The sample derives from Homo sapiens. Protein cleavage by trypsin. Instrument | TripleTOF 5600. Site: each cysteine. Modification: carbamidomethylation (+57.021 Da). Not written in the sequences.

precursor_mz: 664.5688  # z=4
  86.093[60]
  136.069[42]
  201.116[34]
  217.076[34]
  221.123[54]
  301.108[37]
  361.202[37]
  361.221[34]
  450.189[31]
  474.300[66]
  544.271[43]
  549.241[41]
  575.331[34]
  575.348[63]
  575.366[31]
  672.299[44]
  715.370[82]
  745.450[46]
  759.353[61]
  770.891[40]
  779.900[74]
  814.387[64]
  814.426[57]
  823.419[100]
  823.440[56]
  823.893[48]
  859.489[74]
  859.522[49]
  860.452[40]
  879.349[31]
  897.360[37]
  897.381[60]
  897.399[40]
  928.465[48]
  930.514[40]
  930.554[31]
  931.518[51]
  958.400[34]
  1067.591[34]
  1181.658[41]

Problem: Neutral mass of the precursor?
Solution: Applying (m/z − 1.00728) × 4 yields 2654.246 Da.

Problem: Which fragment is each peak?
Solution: 361.22: y3, 474.30: y4, 575.35: y5, 745.45: y7, 859.49: y8, 930.55: y9, 1067.59: y10, 1181.66: y11, 715.37: y13^2, 779.90: y14^2, 823.42: y15^2, 897.38: b9, 770.89: y14-18^2, 814.43: y15-18^2, 928.47: y17-18^2, 879.35: b9-18

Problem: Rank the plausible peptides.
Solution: GAGYTFGQDISETFNHANGLTLVSR [firm]

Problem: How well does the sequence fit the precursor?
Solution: Expected m/z 664.5754; deviation -9.9 ppm.

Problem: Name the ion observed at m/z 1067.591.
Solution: Assignment for m/z 1067.591: y10, i.e. the last 10 residues (HANGLTLVSR), charge 1+.